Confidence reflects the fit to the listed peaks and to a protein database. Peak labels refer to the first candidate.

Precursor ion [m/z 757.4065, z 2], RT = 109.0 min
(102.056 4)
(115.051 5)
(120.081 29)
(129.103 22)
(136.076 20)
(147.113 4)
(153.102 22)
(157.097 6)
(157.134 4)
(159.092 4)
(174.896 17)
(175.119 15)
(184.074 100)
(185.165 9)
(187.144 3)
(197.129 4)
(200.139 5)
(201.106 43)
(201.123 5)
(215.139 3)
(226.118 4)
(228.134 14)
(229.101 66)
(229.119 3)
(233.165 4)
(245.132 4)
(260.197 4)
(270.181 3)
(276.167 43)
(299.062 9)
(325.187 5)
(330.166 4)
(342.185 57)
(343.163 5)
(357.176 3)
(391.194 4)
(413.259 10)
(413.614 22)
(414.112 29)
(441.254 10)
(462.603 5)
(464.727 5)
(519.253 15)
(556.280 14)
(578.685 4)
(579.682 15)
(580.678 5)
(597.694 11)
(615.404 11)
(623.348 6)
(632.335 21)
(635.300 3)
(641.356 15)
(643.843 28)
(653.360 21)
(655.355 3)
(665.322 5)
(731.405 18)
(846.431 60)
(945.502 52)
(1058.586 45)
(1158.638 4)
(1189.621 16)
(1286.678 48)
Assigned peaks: 175.119 -> y1; 276.167 -> y2; 391.194 -> y3; 519.253 -> y4; 632.335 -> y5; 731.405 -> y6; 846.431 -> y7; 945.502 -> y8; 1058.586 -> y9; 1189.621 -> y10; 1286.678 -> y11; 643.843 -> y11^2; 115.051 -> b1; 228.134 -> b2; 325.187 -> b3; 200.139 -> a2; 342.185 -> internal-IPM; 357.176 -> internal-LQD; 441.254 -> internal-PMLV; 556.280 -> internal-PMLVD
Best match: (+43.01)-AIPMLVDVLQDTR, 0.99
Theoretical neutral mass: 1512.7970 Da; Error: +0.9 ppm; Share of listed intensity explained: 45%; Backbone bonds with an ion: 12 of 12; Protein match: Deoxyhypusine hydroxylase (DOHH, Q9BU89); Residues: 70-82; Protein's organism: Homo sapiens; Order not shown by the fragments: none

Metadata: Organism: Homo sapiens. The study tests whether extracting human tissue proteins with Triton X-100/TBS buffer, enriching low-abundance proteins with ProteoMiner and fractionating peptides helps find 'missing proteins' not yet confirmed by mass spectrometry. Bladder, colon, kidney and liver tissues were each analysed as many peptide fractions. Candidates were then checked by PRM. enzyme=trypsin. Frag. method: HCD.